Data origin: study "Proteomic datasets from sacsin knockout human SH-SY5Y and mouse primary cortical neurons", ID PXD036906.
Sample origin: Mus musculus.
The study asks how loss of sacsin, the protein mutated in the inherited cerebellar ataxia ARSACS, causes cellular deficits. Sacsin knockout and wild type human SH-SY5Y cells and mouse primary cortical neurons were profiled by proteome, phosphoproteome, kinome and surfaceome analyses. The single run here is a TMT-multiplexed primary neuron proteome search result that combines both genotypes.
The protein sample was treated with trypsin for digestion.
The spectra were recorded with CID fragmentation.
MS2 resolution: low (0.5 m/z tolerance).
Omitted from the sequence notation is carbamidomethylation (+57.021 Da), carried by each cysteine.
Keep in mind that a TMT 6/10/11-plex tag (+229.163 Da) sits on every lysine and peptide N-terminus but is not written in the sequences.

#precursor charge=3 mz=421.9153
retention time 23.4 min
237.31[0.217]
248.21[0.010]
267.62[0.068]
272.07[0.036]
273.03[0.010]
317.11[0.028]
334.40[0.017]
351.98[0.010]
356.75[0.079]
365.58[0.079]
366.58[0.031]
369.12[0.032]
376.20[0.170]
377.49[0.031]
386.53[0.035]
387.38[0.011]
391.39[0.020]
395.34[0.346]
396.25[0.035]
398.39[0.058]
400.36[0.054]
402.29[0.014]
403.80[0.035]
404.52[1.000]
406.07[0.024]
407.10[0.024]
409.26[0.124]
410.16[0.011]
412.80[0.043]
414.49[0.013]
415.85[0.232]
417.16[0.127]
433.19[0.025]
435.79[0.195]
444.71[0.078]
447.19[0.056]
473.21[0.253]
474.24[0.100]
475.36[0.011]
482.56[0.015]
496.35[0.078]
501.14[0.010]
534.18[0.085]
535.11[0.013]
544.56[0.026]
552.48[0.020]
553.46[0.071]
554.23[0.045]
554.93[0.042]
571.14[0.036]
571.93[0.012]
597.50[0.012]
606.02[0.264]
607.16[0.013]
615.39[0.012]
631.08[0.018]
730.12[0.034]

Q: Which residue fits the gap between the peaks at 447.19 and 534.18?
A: For a gap of 86.99, the match is serine (S), with residue mass 87.03.

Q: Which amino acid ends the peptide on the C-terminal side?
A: It is lysine (K).

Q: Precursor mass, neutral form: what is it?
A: 1262.724 Da [(m/z − 1.00728) × 3].

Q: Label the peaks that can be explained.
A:
* 317.11 = y4^2
* 376.20 = y1
* 409.26 = b7^2
* 415.85 = prec-H2O^3
* 435.79 = b8-H2O^2
* 447.19 = y2
* 473.21 = y8-H2O^2
* 534.18 = y3
* 535.11 = y3 isotope

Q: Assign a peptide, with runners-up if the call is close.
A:
- AADGSVSAK (secure, 99%)

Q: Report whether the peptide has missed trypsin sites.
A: No.

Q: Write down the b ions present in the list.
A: b7.